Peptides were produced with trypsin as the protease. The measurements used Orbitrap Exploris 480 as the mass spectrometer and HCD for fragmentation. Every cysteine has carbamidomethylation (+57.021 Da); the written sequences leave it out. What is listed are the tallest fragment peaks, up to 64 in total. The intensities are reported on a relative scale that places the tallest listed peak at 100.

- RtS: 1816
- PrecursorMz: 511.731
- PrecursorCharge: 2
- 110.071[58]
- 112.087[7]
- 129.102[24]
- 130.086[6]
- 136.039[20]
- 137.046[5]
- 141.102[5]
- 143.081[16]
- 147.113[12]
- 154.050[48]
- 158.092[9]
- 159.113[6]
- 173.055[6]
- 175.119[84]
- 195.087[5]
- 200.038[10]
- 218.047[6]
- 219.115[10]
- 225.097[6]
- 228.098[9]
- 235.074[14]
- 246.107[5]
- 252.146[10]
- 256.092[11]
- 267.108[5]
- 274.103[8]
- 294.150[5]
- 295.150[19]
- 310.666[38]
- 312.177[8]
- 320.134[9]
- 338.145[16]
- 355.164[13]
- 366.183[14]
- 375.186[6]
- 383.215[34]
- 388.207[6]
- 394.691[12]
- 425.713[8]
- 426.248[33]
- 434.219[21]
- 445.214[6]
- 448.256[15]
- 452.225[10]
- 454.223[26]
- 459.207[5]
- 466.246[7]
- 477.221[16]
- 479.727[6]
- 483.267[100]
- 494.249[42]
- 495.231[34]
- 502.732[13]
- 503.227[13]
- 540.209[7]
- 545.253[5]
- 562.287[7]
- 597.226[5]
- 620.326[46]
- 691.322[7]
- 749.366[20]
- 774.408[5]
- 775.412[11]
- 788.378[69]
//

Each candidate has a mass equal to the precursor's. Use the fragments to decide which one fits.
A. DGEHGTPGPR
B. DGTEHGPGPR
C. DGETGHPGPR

Option B.

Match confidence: 0.90
Fragment annotation:
483.267 → y5
175.119 → y1
110.071 → immonium H
620.326 → y6
310.666 → y6++
426.248 → y4
454.223 → y9++
749.366 → y7
366.183 → y7-H2O++
502.732 → prec-H2O++
503.227 → prec-NH3++
256.092 → b3-H2O
158.092 → y1-NH3
274.103 → b3
425.713 → y8++
466.246 → y5-NH3
540.209 → b5
112.087 → immonium R-NH3
375.186 → y7++
445.214 → y9-H2O++
173.055 → b2
195.087 → int HG
246.107 → a3
267.108 → int EH
597.226 → b6